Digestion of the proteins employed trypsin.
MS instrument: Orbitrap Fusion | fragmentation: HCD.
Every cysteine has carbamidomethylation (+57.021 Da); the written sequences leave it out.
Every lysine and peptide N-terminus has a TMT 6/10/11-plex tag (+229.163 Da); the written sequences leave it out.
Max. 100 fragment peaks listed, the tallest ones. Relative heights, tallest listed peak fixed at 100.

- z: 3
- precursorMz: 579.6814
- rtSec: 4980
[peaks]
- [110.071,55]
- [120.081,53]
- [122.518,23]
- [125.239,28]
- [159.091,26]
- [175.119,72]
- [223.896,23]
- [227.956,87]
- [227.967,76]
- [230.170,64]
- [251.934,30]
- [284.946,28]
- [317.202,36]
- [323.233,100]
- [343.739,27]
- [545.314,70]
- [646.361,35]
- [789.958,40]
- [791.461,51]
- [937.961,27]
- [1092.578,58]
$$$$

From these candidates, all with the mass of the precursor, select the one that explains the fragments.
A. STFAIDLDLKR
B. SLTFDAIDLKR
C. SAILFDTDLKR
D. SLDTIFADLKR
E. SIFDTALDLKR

D. In terms of matched b and y ions, the counts are 4 for A, 4 for B, 4 for C, 6 for D and 4 for E.

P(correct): 98%
Peak annotations: 323.233 y3++, 175.119 y1, 545.314 b3, 230.170 intact tag, 1092.578 b8, 120.081 Imm-F, 317.202 b1, 646.361 b4